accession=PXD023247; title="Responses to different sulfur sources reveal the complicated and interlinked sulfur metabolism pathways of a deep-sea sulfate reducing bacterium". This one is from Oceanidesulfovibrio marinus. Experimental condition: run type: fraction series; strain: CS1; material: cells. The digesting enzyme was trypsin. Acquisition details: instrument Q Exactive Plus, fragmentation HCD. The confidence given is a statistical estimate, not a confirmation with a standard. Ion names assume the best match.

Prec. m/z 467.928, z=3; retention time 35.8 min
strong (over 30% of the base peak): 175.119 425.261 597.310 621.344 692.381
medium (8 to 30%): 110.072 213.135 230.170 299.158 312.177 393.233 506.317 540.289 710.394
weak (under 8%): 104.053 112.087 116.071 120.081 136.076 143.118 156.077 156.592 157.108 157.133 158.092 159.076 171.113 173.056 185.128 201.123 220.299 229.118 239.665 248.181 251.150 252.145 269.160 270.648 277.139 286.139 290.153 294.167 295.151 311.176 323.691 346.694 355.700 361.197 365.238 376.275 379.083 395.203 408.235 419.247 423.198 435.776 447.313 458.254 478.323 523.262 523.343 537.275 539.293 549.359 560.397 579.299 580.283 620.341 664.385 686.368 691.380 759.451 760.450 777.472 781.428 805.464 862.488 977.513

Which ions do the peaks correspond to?
y1 +R: 175.12
y2 +H: 312.18
y2++: 156.59
y3 +L: 425.26
y3++: 213.14
y4 +D: 540.29
y4++: 270.65
y5 +G: 597.31
y5++: 299.16
y6 +L: 710.39
y6++: 355.70
y7 +A: 781.43
b1 +(tmt)-Y: 393.23
b2 +L: 506.32
b3 +D: 621.34
b4 +A: 692.38
b5 +L: 805.46
b6 +G: 862.49
b7 +D: 977.51
y1-H2O: 157.11
y1-NH3: 158.09
y2-H2O: 294.17
y2-NH3: 295.15
y3-NH3: 408.24
y4-NH3: 523.26
y5-H2O: 579.30
y5-NH3: 580.28
y5-H2O++: 290.15
y6-H2O++: 346.69
a1: 365.24
a2: 478.32
a4: 664.39
a5: 777.47
internal-LG-CO: 143.12
internal-AL-CO: 157.13
internal-LG: 171.11
internal-GD: 173.06
internal-AL: 185.13
internal-LD-CO: 201.12
internal-LD: 229.12
internal-LH: 251.15
internal-LGD: 286.14
internal-GDLH: 423.20
immonium H: 110.07
immonium R-NH3: 112.09
immonium Y: 136.08
intact tag: 230.17

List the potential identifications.
(tmt)-YLDALGDLHR - near certain, 99%